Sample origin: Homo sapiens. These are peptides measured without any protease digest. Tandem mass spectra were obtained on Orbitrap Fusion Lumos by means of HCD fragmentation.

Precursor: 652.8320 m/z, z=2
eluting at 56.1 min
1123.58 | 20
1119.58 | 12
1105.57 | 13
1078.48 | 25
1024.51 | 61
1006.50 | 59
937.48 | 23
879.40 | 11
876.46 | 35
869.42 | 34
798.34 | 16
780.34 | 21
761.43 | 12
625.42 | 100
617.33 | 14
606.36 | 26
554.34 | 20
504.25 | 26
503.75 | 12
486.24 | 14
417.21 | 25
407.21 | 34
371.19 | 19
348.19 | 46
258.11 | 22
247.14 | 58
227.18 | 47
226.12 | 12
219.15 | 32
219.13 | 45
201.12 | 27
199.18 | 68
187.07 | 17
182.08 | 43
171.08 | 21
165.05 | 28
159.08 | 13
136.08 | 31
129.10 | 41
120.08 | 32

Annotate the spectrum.
y1 at 182.08, y9 at 1078.48, b2 at 227.18, b5 at 606.36, b8 at 937.48, b9 at 1024.51, b10 at 1123.58, b9-H2O at 1006.50, b9-H2O²⁺ at 503.75, b10-H2O at 1105.57, a2 at 199.18, immonium Y at 136.08

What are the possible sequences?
{"LLIEHPSM[+15.9949]SVY": "very strong"}

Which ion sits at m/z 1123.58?
The peak at m/z 1123.58 comes from b10, that is, the first 10 residues (LLIEHPSMSV), charge 1+.

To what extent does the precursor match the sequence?
The theoretical value, m/z 652.8314, yields a relative error of +0.9 ppm.